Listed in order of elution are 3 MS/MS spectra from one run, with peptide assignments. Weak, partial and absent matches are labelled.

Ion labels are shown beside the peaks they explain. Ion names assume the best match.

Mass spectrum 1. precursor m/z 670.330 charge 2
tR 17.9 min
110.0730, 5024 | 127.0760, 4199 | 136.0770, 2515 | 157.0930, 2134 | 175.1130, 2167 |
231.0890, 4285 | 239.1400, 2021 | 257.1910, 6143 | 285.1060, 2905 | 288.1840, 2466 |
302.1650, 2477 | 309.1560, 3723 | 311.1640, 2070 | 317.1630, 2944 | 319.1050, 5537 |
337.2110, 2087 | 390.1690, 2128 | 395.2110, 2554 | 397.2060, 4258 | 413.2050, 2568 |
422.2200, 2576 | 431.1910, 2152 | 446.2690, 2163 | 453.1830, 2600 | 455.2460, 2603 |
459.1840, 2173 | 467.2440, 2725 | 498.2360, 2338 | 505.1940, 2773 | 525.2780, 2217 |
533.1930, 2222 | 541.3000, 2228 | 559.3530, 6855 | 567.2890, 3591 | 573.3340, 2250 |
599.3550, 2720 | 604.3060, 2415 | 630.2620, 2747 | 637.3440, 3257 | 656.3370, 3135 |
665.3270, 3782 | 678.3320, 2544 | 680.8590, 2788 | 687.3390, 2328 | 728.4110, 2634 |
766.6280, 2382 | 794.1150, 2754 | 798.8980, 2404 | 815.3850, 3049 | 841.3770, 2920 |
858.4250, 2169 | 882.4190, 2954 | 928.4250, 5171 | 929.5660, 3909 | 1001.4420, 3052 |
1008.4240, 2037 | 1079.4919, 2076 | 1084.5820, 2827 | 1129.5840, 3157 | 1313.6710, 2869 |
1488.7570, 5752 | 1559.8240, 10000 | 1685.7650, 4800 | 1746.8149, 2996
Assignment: no reliable match

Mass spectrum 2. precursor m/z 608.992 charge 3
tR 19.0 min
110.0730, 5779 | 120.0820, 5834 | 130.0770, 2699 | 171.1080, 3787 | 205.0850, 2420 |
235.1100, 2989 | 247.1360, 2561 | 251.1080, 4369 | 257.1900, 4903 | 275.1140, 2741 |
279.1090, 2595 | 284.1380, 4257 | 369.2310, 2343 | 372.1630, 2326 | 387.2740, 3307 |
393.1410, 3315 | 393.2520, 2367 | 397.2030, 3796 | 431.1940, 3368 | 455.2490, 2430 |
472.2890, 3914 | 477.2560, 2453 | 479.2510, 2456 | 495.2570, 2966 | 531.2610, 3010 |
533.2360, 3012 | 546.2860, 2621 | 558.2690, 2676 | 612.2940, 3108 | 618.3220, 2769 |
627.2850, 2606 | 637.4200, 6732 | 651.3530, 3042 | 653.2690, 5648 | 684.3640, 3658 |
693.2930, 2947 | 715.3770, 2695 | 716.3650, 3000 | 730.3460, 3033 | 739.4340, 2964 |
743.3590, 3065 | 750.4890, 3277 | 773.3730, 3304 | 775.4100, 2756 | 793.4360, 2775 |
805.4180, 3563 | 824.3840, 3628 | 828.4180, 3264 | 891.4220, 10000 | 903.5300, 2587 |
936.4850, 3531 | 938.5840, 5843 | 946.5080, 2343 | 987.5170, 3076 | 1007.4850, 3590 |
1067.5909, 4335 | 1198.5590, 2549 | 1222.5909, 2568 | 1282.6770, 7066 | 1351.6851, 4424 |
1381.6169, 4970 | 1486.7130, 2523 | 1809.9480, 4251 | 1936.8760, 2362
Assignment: no confident match

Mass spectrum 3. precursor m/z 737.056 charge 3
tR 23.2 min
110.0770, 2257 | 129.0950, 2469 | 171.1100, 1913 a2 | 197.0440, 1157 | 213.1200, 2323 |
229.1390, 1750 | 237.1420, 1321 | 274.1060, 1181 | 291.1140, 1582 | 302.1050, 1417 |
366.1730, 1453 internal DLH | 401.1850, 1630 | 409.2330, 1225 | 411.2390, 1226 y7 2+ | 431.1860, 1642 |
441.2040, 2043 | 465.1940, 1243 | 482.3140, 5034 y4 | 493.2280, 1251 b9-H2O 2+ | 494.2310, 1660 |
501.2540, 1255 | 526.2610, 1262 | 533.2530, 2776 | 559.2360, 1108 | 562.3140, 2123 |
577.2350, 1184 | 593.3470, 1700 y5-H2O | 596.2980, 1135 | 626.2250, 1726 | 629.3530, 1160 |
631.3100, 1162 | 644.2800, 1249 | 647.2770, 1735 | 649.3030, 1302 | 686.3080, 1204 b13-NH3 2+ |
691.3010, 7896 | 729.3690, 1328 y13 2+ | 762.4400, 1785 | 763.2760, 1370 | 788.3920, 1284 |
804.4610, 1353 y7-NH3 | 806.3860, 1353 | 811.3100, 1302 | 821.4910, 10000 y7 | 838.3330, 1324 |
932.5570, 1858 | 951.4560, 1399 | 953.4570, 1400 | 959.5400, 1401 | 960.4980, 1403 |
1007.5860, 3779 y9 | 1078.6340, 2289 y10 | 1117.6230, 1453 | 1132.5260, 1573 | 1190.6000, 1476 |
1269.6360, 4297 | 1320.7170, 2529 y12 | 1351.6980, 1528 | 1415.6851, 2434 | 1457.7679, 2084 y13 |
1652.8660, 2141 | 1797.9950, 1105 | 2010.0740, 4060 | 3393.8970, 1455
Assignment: TPPDIDLHNQASVPLEPRPL, high, 90%

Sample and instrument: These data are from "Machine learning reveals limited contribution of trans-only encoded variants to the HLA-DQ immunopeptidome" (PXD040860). The biological source of the sample is Homo sapiens. Sample conditions: run type: fraction series; strain: IHW09013; material: HLA-homozygous B lymphoblastoid cells; medium: RPMI with 15% fetal bovine serum and sodium pyruvate; extract: HLA-DQ-bound peptides (SPVL3 antibody affinity eluate); fraction: RP-HPLC fraction 21. Protease: none. Instrument: TripleTOF 5600.